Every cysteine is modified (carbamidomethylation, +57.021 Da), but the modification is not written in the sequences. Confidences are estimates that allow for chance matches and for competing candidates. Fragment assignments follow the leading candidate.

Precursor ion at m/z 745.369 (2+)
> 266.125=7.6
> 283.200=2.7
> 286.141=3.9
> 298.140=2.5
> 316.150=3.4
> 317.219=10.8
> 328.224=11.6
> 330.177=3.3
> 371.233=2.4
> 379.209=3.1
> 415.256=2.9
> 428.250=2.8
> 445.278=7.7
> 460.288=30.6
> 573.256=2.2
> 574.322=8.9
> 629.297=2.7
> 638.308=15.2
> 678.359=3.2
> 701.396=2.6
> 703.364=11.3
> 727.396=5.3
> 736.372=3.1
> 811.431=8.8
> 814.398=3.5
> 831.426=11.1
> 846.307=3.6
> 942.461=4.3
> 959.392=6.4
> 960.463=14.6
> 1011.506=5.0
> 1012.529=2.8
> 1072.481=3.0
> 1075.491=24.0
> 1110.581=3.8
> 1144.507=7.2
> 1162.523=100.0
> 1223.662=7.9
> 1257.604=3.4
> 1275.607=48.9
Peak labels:
y3+ +LGK	317.219
y4+ +Q	445.278
y5+ +E	574.322
y6+ +E	703.364
y7+ +Q	831.426
y8+ +E	960.463
y9+ +D	1075.491
y10+ +S	1162.523
y11+ +I	1275.607
y11++	638.308
b3+ +TLI	328.224
b4+ +S	415.256
y4-NH3+	428.250
y7-NH3+	814.398
y8-H2O+	942.461
y10-H2O+	1144.507
y10-NH3++	573.256
y11-H2O+	1257.604
y11-H2O++	629.297
precursor-H2O++	736.372
int ISD-H2O	298.140
int ISD	316.150
Possible sequences:
1) TLISDEQEEQLGK, probability 0.90
PTMs: none; Chemical formula: C62H104N16O26; Matched intensity: 74%; Protein match: Peptidase, M48 (Ste24 endopeptidase) family (MXAN_5933, Q1CZV3); Protein's organism: Myxococcus xanthus
Likely also present: HQLVAEPPEELAR, charge 2, m/z 744.89; its peaks: b2+ 266.125, b3+ 379.209, b6+ 678.359, y7+ 811.431, y9+ 1011.506, y10+ 1110.581, y11+ 1223.662

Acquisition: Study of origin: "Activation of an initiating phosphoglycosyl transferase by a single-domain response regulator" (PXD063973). The material is from Myxococcus xanthus DK 1622. Experimental condition: strain: DK1622 background; material: cells. Digestion: trypsin. The instrument was Orbitrap Exploris 480, and the fragmentation method was HCD.